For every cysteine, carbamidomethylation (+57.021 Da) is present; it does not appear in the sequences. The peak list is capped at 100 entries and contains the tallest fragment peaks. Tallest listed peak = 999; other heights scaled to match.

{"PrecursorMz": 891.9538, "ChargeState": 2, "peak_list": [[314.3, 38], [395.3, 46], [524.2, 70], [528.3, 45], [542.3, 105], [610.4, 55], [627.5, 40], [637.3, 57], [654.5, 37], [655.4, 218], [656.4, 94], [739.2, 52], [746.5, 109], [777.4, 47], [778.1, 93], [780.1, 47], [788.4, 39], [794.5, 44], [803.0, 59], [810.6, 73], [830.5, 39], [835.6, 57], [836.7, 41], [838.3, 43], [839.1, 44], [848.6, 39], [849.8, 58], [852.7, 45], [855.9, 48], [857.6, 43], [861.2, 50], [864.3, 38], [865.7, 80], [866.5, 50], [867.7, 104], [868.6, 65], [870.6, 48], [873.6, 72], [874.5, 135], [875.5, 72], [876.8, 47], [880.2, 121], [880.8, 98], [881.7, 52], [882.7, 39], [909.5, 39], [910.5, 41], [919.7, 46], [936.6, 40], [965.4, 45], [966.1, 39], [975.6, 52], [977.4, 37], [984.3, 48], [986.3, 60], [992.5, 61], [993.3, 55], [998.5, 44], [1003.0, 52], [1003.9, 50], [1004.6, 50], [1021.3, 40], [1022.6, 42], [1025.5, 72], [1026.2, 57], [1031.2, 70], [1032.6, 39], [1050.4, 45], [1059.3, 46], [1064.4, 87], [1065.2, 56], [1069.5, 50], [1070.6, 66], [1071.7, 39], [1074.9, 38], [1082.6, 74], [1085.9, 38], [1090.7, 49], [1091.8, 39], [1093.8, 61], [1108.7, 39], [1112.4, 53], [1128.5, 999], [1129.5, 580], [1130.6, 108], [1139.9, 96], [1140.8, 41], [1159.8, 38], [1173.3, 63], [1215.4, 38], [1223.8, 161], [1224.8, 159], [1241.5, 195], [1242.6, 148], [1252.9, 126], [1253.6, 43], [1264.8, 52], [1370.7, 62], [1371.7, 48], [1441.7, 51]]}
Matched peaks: y4 = 528.3; y6 = 788.4; y9 = 1128.5; y10 = 1241.5; y11 = 1370.7; y12 = 1441.7; y13²⁺ = 778.1; b5 = 542.3; b6 = 655.4; b4-H2O = 395.3; b5-H2O = 524.2; b6-H2O = 637.3; b9-H2O = 977.4; b6+i = 656.4; y9+i = 1129.5; y10+i = 1242.6; y11+i = 1371.7
Candidates, best first:
1. EVLAEIPDQFLSYMK, probability 98%
Mods: none
Chemical formula: C82H127N17O25S
Precursor error: +1.2 ppm
Bonds covered: 7 of 14
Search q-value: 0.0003

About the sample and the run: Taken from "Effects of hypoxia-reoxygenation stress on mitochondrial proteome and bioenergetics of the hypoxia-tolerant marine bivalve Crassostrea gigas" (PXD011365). Sample origin: Magallana gigas. Conditions of this sample: material: gill mitochondria; extract: phosphoprotein-enriched mitochondrial proteins. Cleavage enzyme: trypsin. MS2 resolution: low (0.5 m/z tolerance).